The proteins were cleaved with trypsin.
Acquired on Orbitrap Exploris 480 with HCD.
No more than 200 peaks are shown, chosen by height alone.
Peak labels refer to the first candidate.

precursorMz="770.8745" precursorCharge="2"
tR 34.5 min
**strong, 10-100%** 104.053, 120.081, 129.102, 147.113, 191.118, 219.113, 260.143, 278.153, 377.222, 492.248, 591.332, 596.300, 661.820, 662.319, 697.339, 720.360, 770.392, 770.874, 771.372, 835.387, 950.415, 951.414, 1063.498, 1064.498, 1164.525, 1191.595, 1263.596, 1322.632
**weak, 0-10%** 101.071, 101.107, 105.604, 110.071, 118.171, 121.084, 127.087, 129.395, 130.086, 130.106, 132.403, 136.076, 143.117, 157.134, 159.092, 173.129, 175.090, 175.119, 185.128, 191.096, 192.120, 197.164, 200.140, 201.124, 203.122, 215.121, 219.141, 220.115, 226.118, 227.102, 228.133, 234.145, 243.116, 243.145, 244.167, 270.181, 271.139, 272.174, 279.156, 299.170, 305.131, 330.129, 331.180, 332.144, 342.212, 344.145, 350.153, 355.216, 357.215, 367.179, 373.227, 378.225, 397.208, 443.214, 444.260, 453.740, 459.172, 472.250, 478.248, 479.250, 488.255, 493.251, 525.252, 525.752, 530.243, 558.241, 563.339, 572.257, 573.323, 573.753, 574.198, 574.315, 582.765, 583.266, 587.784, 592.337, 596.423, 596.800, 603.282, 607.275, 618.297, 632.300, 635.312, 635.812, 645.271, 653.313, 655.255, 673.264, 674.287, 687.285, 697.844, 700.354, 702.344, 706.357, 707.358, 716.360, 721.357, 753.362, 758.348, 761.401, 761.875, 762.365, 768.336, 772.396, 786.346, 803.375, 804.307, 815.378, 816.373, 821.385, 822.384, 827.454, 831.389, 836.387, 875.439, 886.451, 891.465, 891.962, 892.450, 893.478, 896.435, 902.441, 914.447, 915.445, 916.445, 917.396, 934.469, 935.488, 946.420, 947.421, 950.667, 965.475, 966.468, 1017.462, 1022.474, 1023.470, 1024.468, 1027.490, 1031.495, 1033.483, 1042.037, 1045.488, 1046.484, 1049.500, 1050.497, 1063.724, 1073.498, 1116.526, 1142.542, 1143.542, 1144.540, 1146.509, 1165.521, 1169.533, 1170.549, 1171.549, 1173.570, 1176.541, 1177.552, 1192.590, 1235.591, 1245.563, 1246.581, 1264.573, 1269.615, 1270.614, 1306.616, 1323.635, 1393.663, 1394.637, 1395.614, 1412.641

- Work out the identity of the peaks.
  y1 +K 147.11
y2 +M 278.15
y3 +V 377.22
y4 +D 492.25
y5 +D 607.28
y6 +L 720.36
y7 +D 835.39
y8 +D 950.42
y9 +L 1063.50
y10 +K 1191.60
y10^2 596.30
y11 +M 1322.63
y11^2 661.82
y12 +A 1393.66
y12^2 697.34
b2 +FA 219.11
b3 +M 350.15
b4 +K 478.25
b5 +L 591.33
b6 +D 706.36
b7 +D 821.39
b8 +L 934.47
b9 +D 1049.50
b9^2 525.25
b10 +D 1164.53
b10^2 582.77
b11 +V 1263.60
b11^2 632.30
b12 +M 1394.64
y1-H2O 129.10
y1-NH3 130.09
y2-H2O 260.14
y6-H2O 702.34
y9-H2O 1045.49
y10-NH3^2 587.78
y11-NH3^2 653.31
b3-H2O 332.14
b5-H2O 573.32
b7-H2O 803.38
b9-H2O 1031.50
b10-H2O 1146.51
a2 191.12
a5 563.34
a11 1235.59
precursor-NH3^2 762.37
precursor^2 770.87
int. DDV 330.13
int. AMK 331.18
int. LDD 344.15
int. KLD 357.22
int. MKL 373.23
int. LDDV 443.21
int. AMKL 444.26
int. DDLD 459.17
int. MKLD 488.26
K immonium 101.11
M immonium 104.05
F immonium 120.08
F immonium isotope 121.08
y1-H2O isotope 130.11
a2 isotope 192.12
b2 isotope 220.12
y2 isotope 279.16
y3 isotope 378.23
b4 isotope 479.25
y4 isotope 493.25
b9^2 isotope 525.75
b10^2 isotope 583.27
b5 isotope 592.34
y10^2 isotope 596.80
y11^2 isotope 662.32
y12^2 isotope 697.84
b6 isotope 707.36
y6 isotope 721.36
precursor^2 isotope 771.37
b7 isotope 822.38
y7 isotope 836.39
y8 isotope 951.41
y9-H2O isotope 1046.48
b9 isotope 1050.50
y9 isotope 1064.50
b10 isotope 1165.52
y10 isotope 1192.59
y11 isotope 1323.64

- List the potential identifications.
  FAMKLDDLDDVMK 99%

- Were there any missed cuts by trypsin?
  Yes, 1: after K4.